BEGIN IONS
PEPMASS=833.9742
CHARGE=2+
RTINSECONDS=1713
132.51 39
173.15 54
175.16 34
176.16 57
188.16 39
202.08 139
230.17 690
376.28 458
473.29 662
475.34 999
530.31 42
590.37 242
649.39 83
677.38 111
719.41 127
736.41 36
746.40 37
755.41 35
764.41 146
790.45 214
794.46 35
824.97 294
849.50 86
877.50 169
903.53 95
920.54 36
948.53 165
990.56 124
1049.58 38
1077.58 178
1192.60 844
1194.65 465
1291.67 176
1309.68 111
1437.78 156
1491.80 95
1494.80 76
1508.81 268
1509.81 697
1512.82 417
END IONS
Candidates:
- K[TMT6plex]DGFSLAEDVK[TMT6plex] 90%
- [TMT6plex]-KDGFSLAEDVK[TMT6plex] 5%
PTMs: a TMT 6/10/11-plex tag on K1 and a TMT 6/10/11-plex tag on K11; Monoisotopic mass: 1665.9343 Da; Explained intensity: 76%; Bond coverage: 10 of 10; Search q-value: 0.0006; Neutral mass: 1665.934 Da
Peaks accounted for (first sequence): cleaved tag 230.17; y1 376.28; b2 473.29; y2 475.34; b3 530.31; y3 590.37; a4 649.39; b4 677.38; y4 719.41; a5 736.41; b5-H2O 746.40; b5 764.41; y5 790.45; prec-H2O^2 824.97; a6 849.50; b6 877.50; y6 903.53; a7 920.54; b7 948.53; y7 990.56; a8 1049.58; b8 1077.58; b9 1192.60; y9 1194.65; b10 1291.67; y10 1309.68

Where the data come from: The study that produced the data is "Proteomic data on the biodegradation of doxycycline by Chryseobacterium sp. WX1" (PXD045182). Species of origin: Chryseobacterium sp. P567. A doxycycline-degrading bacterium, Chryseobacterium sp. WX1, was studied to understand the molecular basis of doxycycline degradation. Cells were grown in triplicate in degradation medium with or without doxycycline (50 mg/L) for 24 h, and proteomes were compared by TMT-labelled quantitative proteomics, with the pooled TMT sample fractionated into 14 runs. Proteins were digested with trypsin. Tandem mass spectra were obtained on Orbitrap Exploris 480 by means of HCD fragmentation.